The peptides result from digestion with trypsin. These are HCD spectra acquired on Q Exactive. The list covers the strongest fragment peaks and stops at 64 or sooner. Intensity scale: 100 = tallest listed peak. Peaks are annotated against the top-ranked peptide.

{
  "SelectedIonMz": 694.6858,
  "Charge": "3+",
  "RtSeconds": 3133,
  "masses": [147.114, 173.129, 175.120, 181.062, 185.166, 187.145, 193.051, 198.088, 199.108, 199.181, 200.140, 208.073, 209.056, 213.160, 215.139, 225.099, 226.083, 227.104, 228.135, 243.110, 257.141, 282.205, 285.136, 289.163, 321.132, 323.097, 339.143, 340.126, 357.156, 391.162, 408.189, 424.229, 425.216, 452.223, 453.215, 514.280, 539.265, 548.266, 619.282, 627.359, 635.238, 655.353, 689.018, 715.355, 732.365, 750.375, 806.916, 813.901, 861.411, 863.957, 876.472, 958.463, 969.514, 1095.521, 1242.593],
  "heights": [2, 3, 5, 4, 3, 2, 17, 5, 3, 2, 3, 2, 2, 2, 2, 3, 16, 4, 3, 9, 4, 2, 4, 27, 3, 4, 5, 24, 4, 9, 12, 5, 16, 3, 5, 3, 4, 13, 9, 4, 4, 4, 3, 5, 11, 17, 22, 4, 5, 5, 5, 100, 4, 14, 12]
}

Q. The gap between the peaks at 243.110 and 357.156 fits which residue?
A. Delta = 114.046; match: asparagine (N) (residue mass 114.043).

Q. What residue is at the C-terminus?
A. Residue: arginine (R).

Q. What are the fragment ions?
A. {"y1": 175.120, "int. LT-CO": 187.145, "int. PE-CO": 199.108, "int. NI-CO": 200.140, "int. LT": 215.139, "b2-H2O": 225.099, "b2-NH3": 226.083, "int. PE": 227.104, "int. NI": 228.135, "b2": 243.110, "int. FH-CO": 257.141, "int. FH": 285.136, "y2": 289.163, "b3-H2O": 339.143, "b3-NH3": 340.126, "b3": 357.156, "b4-H2O": 452.223, "b4-NH3": 453.215, "y9-H2O++": 539.265, "y9++": 548.266, "y5": 619.282, "precursor-NH3+++": 689.018, "y6": 732.365, "y13++": 750.375, "y14++": 806.916, "y7": 861.411, "y8": 958.463, "b9-H2O": 969.514, "y9": 1095.521, "y10": 1242.593}

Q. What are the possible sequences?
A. QNNIIASVFHPELTNDNR, 0.99

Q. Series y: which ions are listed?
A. y1, y2, y5, y6, y7, y8, y9, y10, y13 and y14.